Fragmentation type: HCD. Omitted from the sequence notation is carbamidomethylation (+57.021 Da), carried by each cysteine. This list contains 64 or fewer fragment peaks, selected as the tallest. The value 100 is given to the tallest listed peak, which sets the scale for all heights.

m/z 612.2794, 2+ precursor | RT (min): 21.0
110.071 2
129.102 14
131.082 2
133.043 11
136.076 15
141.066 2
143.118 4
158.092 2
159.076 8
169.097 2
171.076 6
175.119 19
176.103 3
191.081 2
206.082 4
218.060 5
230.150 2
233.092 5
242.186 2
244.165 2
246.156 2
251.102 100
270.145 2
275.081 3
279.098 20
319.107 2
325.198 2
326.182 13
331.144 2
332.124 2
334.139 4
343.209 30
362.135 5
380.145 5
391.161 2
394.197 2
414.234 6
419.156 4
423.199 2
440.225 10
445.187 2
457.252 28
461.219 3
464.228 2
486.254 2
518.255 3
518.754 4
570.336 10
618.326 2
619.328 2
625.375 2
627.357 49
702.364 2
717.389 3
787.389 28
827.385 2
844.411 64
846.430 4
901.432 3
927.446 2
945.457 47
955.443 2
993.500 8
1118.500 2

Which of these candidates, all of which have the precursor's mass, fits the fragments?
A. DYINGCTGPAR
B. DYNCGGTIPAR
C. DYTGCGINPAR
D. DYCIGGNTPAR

(C)
b and y ions with a match: 5 for A, 5 for B, 12 for C and 5 for D.

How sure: 99%
Annotation:
mz,ion
131.082,int(TG-CO)
133.043,C(cam) immonium
136.076,Y immonium
141.066,int(TG-H2O)
158.092,y(1)-NH3
159.076,int(TG)
169.097,int(PA)
175.119,y(1)
218.060,int(GC)
246.156,y(2)
251.102,a(2)
275.081,int(GCG)
279.098,b(2)
319.107,int(TGC)
325.198,y(3)-H2O
326.182,y(3)-NH3
331.144,int(CGI)
343.209,y(3)
362.135,b(3)-H2O
380.145,b(3)
394.197,y(7)++
419.156,b(4)-H2O
440.225,y(4)-NH3
445.187,int(CGIN)
457.252,y(4)
464.228,y(9)-H2O++
570.336,y(5)
627.357,y(6)
787.389,y(7)
827.385,y(8)-NH3
844.411,y(8)
927.446,y(9)-H2O
945.457,y(9)